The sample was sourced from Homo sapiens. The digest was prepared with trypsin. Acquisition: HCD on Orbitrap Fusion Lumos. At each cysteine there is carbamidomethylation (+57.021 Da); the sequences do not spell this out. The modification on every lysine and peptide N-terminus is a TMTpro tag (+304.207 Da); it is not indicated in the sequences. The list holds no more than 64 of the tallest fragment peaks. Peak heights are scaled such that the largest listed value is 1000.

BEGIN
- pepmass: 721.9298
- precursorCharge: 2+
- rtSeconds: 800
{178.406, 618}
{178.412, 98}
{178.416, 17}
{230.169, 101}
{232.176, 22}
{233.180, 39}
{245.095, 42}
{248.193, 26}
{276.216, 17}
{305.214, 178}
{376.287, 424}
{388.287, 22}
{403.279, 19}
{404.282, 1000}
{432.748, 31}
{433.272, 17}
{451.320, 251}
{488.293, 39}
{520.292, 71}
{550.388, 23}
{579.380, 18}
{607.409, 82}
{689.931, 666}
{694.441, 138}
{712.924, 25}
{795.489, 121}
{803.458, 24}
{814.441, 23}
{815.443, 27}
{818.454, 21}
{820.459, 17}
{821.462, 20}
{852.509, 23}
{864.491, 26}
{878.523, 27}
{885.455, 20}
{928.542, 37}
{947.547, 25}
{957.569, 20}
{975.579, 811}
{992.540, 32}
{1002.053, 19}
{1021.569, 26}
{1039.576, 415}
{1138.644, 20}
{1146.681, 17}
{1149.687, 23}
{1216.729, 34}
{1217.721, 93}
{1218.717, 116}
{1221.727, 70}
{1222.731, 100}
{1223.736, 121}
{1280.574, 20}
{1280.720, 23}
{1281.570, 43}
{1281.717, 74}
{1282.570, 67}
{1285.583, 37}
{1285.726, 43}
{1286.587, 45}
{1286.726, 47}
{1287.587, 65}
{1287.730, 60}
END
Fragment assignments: 404.282 [b1] | 975.579 [y7-CH4SO] | 689.931 [prec-CH4SO++] | 376.287 [a1] | 1039.576 [y7] | 451.320 [y1] | 305.214 [tag ion] | 694.441 [y4] | 795.489 [y5] | 607.409 [y3] | 520.292 [y7++] | 488.293 [y7-CH4SO++] | 928.542 [b7-CH4SO] | 992.540 [b7] | 878.523 [y6-CH4SO] | 1021.569 [y7-H2O] | 712.924 [prec-H2O++] | 550.388 [y2]
ID: VPM(ox)TSGVK (confidence 99%)
Mods: oxidation on M3 | Molecular formula: C51[13C]14H113N11[15N]4O18S | Theoretical neutral mass: 1441.8460 Da | Explained intensity: 64% | Measured neutral mass: 1441.845 Da